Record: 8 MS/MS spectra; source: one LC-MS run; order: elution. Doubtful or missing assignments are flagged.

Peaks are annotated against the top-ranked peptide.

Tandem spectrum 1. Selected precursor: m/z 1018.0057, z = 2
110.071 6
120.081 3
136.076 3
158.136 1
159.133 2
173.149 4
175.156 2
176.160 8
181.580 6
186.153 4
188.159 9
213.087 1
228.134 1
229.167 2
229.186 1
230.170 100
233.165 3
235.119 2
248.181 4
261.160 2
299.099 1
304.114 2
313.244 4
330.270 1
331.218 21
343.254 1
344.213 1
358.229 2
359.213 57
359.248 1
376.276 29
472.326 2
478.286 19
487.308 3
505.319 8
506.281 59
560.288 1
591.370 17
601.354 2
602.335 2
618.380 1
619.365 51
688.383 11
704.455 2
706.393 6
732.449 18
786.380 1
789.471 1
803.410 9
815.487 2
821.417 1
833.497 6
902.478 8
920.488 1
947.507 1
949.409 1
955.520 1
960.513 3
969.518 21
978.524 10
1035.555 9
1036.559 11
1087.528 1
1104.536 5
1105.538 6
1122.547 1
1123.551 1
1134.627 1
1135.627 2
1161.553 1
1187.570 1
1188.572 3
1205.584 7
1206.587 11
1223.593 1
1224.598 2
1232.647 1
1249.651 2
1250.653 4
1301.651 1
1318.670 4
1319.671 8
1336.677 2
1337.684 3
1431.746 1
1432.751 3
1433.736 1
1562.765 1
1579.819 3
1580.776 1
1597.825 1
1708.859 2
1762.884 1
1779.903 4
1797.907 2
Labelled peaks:
* 376.276 = y1 +K[TMT6plex]
* 505.319 = y2 +E
* 359.213 = b1 +[TMT6plex]-E
* 506.281 = b2 +F
* 619.365 = b3 +I
* 732.449 = b4 +I
* 833.497 = b5 +T
* 1035.555 = b7 +SD
* 1134.627 = b8 +V
* 1249.651 = b9 +D
* 359.248 = y1-NH3
* 487.308 = y2-H2O
* 602.335 = y3-NH3
* 688.383 = y4-H3PO4
* 803.410 = y5-H3PO4
* 902.478 = y6-H3PO4
* 1104.536 = y8-H3PO4
* 1205.584 = y9-H3PO4
* 1431.746 = y11-H3PO4
* 601.354 = b3-H2O
* 815.487 = b5-H2O
* 1318.670 = b10-H3PO4
* 331.218 = a1
* 478.286 = a2
* 591.370 = a3
* 704.455 = a4
* 233.165 = FI-CO internal
* 261.160 = FI internal
* 304.114 = TSD internal
* 120.081 = Imm-F
* 230.170 = intact tag
* 1036.559 = b7+i
* 1105.538 = y8-H3PO4+i
Putative peptide: [TMT6plex]-EFIITSDVDS[Phospho]NEK[TMT6plex]
Confidence: 95%
Explained intensity: 72%; Bonds covered: 10 of 12; Measured neutral mass: 2033.997 Da

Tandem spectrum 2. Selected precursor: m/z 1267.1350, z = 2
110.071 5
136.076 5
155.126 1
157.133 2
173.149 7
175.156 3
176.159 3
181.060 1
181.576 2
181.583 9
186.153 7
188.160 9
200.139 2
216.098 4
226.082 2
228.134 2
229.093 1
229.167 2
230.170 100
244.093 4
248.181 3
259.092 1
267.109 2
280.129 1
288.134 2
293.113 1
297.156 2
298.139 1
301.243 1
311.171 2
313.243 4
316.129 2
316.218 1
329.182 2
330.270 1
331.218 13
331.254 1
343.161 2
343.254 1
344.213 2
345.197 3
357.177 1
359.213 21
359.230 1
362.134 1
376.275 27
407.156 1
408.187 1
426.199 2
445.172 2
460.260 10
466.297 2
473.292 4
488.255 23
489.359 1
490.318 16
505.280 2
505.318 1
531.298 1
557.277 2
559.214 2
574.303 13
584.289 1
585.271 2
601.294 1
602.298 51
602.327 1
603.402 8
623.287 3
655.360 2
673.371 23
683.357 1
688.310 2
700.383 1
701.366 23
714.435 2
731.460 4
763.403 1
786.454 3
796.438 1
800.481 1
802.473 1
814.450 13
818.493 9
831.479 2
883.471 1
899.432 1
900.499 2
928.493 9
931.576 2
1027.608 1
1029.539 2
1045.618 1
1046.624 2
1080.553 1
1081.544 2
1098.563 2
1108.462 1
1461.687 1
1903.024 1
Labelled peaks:
* 376.275 = y1 +K[TMT6plex]
* 490.318 = y2 +N
* 603.402 = y3 +L
* 731.460 = y4 +Q
* 818.493 = y5 +S
* 931.576 = y6 +I
* 1045.618 = y7 +N
* 359.213 = b1 +[TMT6plex]-E
* 488.255 = b2 +E
* 602.298 = b3 +N
* 701.366 = b4 +V
* 814.450 = b5 +L
* 928.493 = b6 +N
* 1029.539 = b7 +T
* 473.292 = y2-NH3
* 714.435 = y4-NH3
* 800.481 = y5-H2O
* 1027.608 = y7-H2O
* 584.289 = b3-H2O
* 585.271 = b3-NH3
* 683.357 = b4-H2O
* 796.438 = b5-H2O
* 1098.563 = b8-H3PO4
* 331.218 = a1
* 460.260 = a2
* 574.303 = a3
* 673.371 = a4
* 786.454 = a5
* 900.499 = a6
* 200.139 = LN-CO internal
* 216.098 = NT internal
* 226.082 = EN-H2O internal
* 228.134 = LN internal
* 244.093 = EN internal
* 293.113 = YE internal
* 311.171 = LNT-H2O internal
* 329.182 = LNT internal
* 343.161 = ENV internal
* 357.177 = ENI internal
* 407.156 = YEN internal
* 136.076 = Imm-Y
* 230.170 = intact tag
* 1046.624 = y7+i
Putative peptide: [TMT6plex]-EENVLNTS[Phospho]YENISQLNK[TMT6plex]
Confidence: 50%
Alternatives: [TMT6plex]-EENVLNTSY[Phospho]ENISQLNK[TMT6plex] (confidence 45%)
Measured neutral mass: 2532.255 Da

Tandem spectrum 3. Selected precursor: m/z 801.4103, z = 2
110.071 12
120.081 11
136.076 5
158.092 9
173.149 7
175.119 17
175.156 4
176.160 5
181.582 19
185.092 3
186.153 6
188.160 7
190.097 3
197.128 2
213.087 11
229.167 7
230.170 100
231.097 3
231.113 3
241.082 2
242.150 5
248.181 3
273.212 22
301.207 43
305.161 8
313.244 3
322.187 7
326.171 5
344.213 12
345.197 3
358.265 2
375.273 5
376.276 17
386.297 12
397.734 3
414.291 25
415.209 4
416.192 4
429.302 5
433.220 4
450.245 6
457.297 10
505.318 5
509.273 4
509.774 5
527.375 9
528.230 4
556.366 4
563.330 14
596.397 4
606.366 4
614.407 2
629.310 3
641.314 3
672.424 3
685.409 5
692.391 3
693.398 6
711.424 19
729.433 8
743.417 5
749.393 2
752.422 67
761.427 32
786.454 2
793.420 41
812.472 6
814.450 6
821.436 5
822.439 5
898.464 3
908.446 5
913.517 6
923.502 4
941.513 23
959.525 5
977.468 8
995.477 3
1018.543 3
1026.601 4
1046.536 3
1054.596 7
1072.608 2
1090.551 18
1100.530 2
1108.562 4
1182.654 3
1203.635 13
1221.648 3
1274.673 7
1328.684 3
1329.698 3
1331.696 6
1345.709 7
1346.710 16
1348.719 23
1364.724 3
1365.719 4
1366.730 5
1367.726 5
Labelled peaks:
* 175.119 = y1 +R
* 322.187 = y2 +F
* 450.245 = y3 +Q
* 563.330 = y4 +I
* 793.420 = y6 +TE
* 908.446 = y7 +D
* 301.207 = b1 +[TMT6plex]-A
* 414.291 = b2 +I
* 527.375 = b3 +L
* 158.092 = y1-NH3
* 305.161 = y2-NH3
* 433.220 = y3-NH3
* 977.468 = y8-H3PO4
* 1090.551 = y9-H3PO4
* 1203.635 = y10-H3PO4
* 596.397 = b4-H3PO4
* 711.424 = b5-H3PO4
* 812.472 = b6-H3PO4
* 941.513 = b7-H3PO4
* 1054.596 = b8-H3PO4
* 1182.654 = b9-H3PO4
* 273.212 = a1
* 386.297 = a2
* 752.422 = precursor-H3PO4²⁺
* 213.087 = TE-H2O internal
* 231.097 = TE internal
* 242.150 = IQ internal
* 120.081 = Imm-F
* 230.170 = intact tag
Putative peptide: [TMT6plex]-AILS[Phospho]DTEIQFR
Confidence: 98%
Explained intensity: 56%; Bonds covered: 9 of 10; Measured neutral mass: 1600.806 Da

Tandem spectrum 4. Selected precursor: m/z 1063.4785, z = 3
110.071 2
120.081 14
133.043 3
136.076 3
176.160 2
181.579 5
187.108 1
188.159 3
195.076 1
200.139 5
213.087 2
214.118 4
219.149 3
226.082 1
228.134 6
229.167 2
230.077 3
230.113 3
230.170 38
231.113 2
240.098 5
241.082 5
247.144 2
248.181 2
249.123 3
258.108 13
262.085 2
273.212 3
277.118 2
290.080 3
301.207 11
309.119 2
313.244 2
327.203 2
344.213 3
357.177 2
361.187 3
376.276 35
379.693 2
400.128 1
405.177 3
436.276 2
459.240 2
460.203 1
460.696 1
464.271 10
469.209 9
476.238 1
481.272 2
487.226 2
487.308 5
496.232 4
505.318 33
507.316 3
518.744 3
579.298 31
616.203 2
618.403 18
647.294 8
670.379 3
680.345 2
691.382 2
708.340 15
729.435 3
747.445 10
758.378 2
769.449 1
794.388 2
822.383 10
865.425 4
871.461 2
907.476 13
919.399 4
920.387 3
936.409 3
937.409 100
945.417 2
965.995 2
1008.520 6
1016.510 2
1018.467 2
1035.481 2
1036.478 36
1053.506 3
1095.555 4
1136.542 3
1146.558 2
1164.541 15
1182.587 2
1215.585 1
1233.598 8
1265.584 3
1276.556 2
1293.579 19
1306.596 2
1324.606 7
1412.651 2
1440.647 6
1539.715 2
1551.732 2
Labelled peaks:
* 376.276 = y1 +K[TMT6plex]
* 505.318 = y2 +E
* 618.403 = y3 +I
* 747.445 = y4 +E
* 907.476 = y5 +C[Carbamidomethyl]
* 1008.520 = y6 +T
* 1095.555 = y7 +S
* 301.207 = b1 +[TMT6plex]-A
* 464.271 = b2 +Y
* 579.298 = b3 +D
* 708.340 = b4 +E
* 822.383 = b5 +N
* 937.409 = b6 +D
* 1036.478 = b7 +V
* 1164.541 = b8 +Q
* 1293.579 = b9 +E
* 1440.647 = b10 +F
* 1539.715 = b11 +V
* 487.308 = y2-H2O
* 729.435 = y4-H2O
* 1324.606 = y9-H3PO4
* 1551.732 = y11-H3PO4
* 919.399 = b6-H2O
* 920.387 = b6-NH3
* 1018.467 = b7-H2O
* 1276.556 = b9-NH3
* 273.212 = a1
* 436.276 = a2
* 680.345 = a4
* 794.388 = a5
* 1136.542 = a8
* 1265.584 = a9
* 1412.651 = a10
* 200.139 = VQ-CO internal
* 214.118 = VN internal
* 219.149 = FV-CO internal
* 228.134 = VQ internal
* 230.077 = ND internal
* 230.113 = QE-CO internal
* 240.098 = QE-H2O internal
* 247.144 = FV internal
* 249.123 = EF-CO internal
* 258.108 = QE internal
* 262.085 = TC[Carbamidomethyl] internal
* 277.118 = EF internal
* 290.080 = C[Carbamidomethyl]E internal
* 327.203 = VNL internal
* 357.177 = VQE internal
* 361.187 = FVN internal
* 405.177 = QEF internal
* 120.081 = Imm-F
* 133.043 = Imm-C(cam)
* 136.076 = Imm-Y
* 230.170 = intact tag
Putative peptide: [TMT6plex]-AYDENDVQEFVNLC[Carbamidomethyl]S[Phospho]STC[Carbamidomethyl]EIEK[TMT6plex]
Confidence: 95%
Alternatives: [TMT6plex]-AYDENDVQEFVNLC[Carbamidomethyl]SS[Phospho]TC[Carbamidomethyl]EIEK[TMT6plex] (confidence 5%)
Explained intensity: 82%; Bonds covered: 18 of 21; Measured neutral mass: 3187.414 Da

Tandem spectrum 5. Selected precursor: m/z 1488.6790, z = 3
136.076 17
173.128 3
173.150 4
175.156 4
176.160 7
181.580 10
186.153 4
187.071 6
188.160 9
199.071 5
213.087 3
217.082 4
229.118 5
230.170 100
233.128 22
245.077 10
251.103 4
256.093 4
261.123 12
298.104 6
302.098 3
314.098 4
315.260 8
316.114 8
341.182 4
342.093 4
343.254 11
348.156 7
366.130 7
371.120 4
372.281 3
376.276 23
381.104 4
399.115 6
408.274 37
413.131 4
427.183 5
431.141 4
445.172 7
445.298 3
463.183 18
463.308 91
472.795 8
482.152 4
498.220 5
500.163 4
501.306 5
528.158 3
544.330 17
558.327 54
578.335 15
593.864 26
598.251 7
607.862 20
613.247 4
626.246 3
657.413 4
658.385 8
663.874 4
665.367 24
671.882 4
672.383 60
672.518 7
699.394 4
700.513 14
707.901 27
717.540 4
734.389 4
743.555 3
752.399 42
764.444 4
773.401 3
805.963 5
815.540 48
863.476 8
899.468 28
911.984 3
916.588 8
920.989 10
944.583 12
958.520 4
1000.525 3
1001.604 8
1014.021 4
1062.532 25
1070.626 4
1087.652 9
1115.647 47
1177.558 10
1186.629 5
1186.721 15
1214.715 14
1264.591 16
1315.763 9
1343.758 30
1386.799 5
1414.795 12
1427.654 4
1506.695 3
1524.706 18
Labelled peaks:
* 376.276 = y1 +K[TMT6plex]
* 463.308 = y2 +S
* 578.335 = y3 +D
* 665.367 = y4 +S
* 752.399 = y5 +S
* 899.468 = y6 +F
* 1062.532 = y7 +Y
* 1177.558 = y8 +D
* 1264.591 = y9 +S
* 1427.654 = y10 +Y
* 1524.706 = y11 +P
* 343.254 = b1 +[TMT6plex]-L
* 700.513 = b2 +K[TMT6plex]
* 815.540 = b3 +D
* 408.274 = b3²⁺
* 944.583 = b4 +E
* 472.795 = b4²⁺
* 1001.604 = b5 +G
* 501.306 = b5²⁺
* 1115.647 = b6 +N
* 558.327 = b6²⁺
* 1214.715 = b7 +V
* 607.862 = b7²⁺
* 1343.758 = b8 +E
* 672.383 = b8²⁺
* 1414.795 = b9 +A
* 707.901 = b9²⁺
* 764.444 = b10²⁺ +L
* 445.298 = y2-H2O
* 734.389 = y5-H2O
* 1506.695 = y11-H2O
* 663.874 = b8-NH3²⁺
* 699.394 = b9-NH3²⁺
* 805.963 = b11-H3PO4²⁺
* 863.476 = b12-H3PO4²⁺
* 920.989 = b13-H3PO4²⁺
* 1014.021 = b15-H3PO4²⁺
* 315.260 = a1
* 672.518 = a2
* 916.588 = a4
* 1087.652 = a6
* 1186.721 = a7
* 1315.763 = a8
* 1386.799 = a9
* 187.071 = EG internal
* 213.087 = DP internal
* 217.082 = DE-CO internal
* 229.118 = VE internal
* 233.128 = PY-CO internal
* 245.077 = DE internal
* 251.103 = YS internal
* 261.123 = PY internal
* 298.104 = GEE-H2O internal
* 302.098 = DEG internal
* 316.114 = GEE internal
* 348.156 = PYS internal
* 366.130 = YSD internal
* 431.141 = DGEE internal
* 463.183 = DPYS internal
* 626.246 = PYSDY internal
* 136.076 = Imm-Y
* 230.170 = intact tag
Putative peptide: [TMT6plex]-LK[TMT6plex]DEGNVEALT[Phospho]DDGEEGSINEADPYSDYFSSDSK[TMT6plex]
Confidence: 99%
Explained intensity: 83%; Bonds covered: 21 of 33; Measured neutral mass: 4463.015 Da

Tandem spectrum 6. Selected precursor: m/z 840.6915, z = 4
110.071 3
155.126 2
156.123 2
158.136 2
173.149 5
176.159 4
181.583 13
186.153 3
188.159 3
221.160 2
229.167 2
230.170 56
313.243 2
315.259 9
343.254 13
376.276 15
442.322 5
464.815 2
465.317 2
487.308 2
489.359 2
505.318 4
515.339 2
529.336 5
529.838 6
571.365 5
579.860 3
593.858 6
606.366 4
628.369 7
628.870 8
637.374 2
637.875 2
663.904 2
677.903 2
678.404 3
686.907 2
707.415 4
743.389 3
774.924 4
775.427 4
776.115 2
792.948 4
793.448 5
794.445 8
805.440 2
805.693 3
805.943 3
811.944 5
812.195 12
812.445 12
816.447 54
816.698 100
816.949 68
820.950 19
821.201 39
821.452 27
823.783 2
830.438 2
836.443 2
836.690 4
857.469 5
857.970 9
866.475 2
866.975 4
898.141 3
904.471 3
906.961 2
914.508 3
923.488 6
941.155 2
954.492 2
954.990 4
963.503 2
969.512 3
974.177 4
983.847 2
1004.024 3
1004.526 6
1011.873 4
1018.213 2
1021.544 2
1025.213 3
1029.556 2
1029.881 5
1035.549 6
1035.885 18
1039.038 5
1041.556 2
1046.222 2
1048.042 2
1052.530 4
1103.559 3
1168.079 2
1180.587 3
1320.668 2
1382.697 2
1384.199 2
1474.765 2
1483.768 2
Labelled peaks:
* 376.276 = y1 +K[TMT6plex]
* 505.318 = y2 +E
* 606.366 = y3 +T
* 707.415 = y4 +T
* 794.445 = y5 +S
* 923.488 = y6 +E
* 1052.530 = y7 +E
* 1180.587 = y8 +Q
* 774.924 = y11²⁺ +IVR
* 954.492 = y14²⁺ +TEE
* 1004.024 = y15²⁺ +V
* 343.254 = b1 +[TMT6plex]-I
* 442.322 = b2 +V
* 571.365 = b3 +E
* 464.815 = b4²⁺ +K[TMT6plex]
* 529.336 = b5²⁺ +E
* 593.858 = b6²⁺ +E
* 487.308 = y2-H2O
* 830.438 = y12-H2O²⁺
* 628.369 = b7-H3PO4²⁺
* 677.903 = b8-H3PO4²⁺
* 792.948 = b10-H3PO4²⁺
* 857.469 = b11-H3PO4²⁺
* 315.259 = a1
* 230.170 = intact tag
* 465.317 = b4²⁺+i
* 529.838 = b5²⁺+i
* 628.870 = b7-H3PO4²⁺+i
* 678.404 = b8-H3PO4²⁺+i
* 775.427 = y11²⁺+i
* 793.448 = b10-H3PO4²⁺+i
* 857.970 = b11-H3PO4²⁺+i
* 954.990 = y14²⁺+i
* 1004.526 = y15²⁺+i
Putative peptide: [TMT6plex]-IVEK[TMT6plex]EES[Phospho]VTEEIVRQEESTTEK[TMT6plex]
Confidence: 98%
Explained intensity: 30%; Bonds covered: 17 of 21; Measured neutral mass: 3358.737 Da

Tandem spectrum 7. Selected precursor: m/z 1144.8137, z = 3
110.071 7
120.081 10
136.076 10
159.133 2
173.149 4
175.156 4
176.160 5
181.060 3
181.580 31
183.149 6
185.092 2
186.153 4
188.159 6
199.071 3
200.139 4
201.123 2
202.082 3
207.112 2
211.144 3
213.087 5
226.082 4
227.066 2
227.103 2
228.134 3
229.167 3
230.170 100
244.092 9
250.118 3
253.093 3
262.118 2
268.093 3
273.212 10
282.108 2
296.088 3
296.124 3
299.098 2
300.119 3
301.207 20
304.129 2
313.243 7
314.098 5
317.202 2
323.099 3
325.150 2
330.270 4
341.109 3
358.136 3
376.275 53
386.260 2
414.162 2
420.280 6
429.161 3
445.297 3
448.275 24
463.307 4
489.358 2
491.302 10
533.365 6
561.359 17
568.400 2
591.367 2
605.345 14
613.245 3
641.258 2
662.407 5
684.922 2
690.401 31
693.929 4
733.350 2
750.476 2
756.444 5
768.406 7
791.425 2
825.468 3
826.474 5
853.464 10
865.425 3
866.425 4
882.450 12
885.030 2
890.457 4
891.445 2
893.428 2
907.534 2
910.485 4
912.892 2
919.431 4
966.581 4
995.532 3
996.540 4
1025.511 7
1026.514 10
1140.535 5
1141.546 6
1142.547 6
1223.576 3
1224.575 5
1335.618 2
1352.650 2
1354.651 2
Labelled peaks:
* 376.275 = y1 +K[TMT6plex]
* 491.302 = y2 +D
* 605.345 = y3 +N
* 768.406 = y4 +Y
* 882.450 = y5 +N
* 995.532 = y6 +I
* 1352.650 = y9 +NEN
* 301.207 = b1 +[TMT6plex]-A
* 448.275 = b2 +F
* 561.359 = b3 +L
* 690.401 = b4 +E
* 853.464 = b5 +Y
* 910.485 = b6 +G
* 1025.511 = b7 +D
* 1140.535 = b8 +D
* 865.425 = y5-NH3
* 1223.576 = b9-H3PO4
* 273.212 = a1
* 420.280 = a2
* 533.365 = a3
* 662.407 = a4
* 825.468 = a5
* 200.139 = NI-CO internal
* 202.082 = NS internal
* 226.082 = NE-H2O internal
* 228.134 = NI internal
* 244.092 = NE internal
* 262.118 = FN internal
* 358.136 = NEN internal
* 120.081 = Imm-F
* 136.076 = Imm-Y
* 230.170 = intact tag
* 996.540 = y6+i
* 1141.546 = b8+i
* 1142.547 = b8+2i
* 1224.575 = b9-H3PO4+i
Putative peptide: [TMT6plex]-AFLEYGDDT[Phospho]ES[Phospho]DNSFNENINYNDK[TMT6plex]
Confidence: 35%
Alternatives: [TMT6plex]-AFLEYGDDTES[Phospho]DNS[Phospho]FNENINYNDK[TMT6plex] (confidence 35%); [TMT6plex]-AFLEYGDDT[Phospho]ESDNS[Phospho]FNENINYNDK[TMT6plex] (confidence 30%)
Measured neutral mass: 3431.419 Da

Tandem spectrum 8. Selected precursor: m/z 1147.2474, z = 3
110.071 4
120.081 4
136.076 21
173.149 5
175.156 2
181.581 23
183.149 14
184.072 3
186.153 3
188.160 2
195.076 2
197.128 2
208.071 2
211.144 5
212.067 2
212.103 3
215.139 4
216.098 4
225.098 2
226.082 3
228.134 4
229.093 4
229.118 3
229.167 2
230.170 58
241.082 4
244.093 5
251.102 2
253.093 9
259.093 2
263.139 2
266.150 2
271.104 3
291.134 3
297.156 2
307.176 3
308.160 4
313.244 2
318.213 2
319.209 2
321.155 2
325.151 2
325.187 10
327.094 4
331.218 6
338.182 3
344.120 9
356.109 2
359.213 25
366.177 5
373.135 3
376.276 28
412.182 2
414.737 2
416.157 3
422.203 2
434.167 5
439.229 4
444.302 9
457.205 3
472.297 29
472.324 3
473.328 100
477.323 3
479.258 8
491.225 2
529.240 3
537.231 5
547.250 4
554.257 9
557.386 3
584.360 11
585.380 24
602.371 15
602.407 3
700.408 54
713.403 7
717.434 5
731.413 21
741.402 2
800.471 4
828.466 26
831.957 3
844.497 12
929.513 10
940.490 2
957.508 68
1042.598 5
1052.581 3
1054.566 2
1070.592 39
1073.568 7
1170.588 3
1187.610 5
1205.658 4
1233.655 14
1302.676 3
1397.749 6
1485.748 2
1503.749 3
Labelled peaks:
* 376.276 = y1 +K[TMT6plex]
* 473.328 = y2 +P
* 602.371 = y3 +E
* 731.413 = y4 +E
* 844.497 = y5 +I
* 1073.568 = y7 +ND
* 1187.610 = y8 +N
* 1397.749 = y10 +PL
* 359.213 = b1 +[TMT6plex]-E
* 472.297 = b2 +I
* 585.380 = b3 +I
* 700.408 = b4 +D
* 828.466 = b5 +Q
* 957.508 = b6 +E
* 1070.592 = b7 +L
* 1233.655 = b8 +Y
* 584.360 = y3-H2O
* 713.403 = y4-H2O
* 1170.588 = y8-NH3
* 940.490 = b6-NH3
* 1052.581 = b7-H2O
* 1302.676 = b9-H2O
* 1503.749 = b11-H3PO4
* 331.218 = a1
* 444.302 = a2
* 557.386 = a3
* 800.471 = a5
* 929.513 = a6
* 1042.598 = a7
* 1205.658 = a8
* 183.149 = PL-CO internal
* 197.128 = LT-H2O internal
* 211.144 = PL internal
* 212.103 = NP internal
* 215.139 = LT internal
* 216.098 = TN internal
* 228.134 = NL internal
* 229.093 = NN internal
* 229.118 = ID internal
* 241.082 = EE-H2O internal
* 244.093 = DQ internal
* 251.102 = YS internal
* 259.093 = EE internal
* 325.187 = NPL internal
* 344.120 = NND internal
* 373.135 = DQE internal
* 439.229 = NPLN internal
* 457.205 = LNND internal
* 554.257 = PLNND internal
* 136.076 = Imm-Y
* 230.170 = intact tag
Putative peptide: [TMT6plex]-EIIDQELYSS[Phospho]NLLTNPLNNDIEEPK[TMT6plex]
Confidence: 35%
Alternatives: [TMT6plex]-EIIDQELYS[Phospho]SNLLTNPLNNDIEEPK[TMT6plex] (confidence 30%); [TMT6plex]-EIIDQELYSSNLLT[Phospho]NPLNNDIEEPK[TMT6plex] (confidence 30%)
Measured neutral mass: 3438.720 Da

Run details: The sample comes from Plasmodium falciparum 3D7. The protein sample was treated with trypsin for digestion. Instrument and fragmentation method: Orbitrap Eclipse, HCD.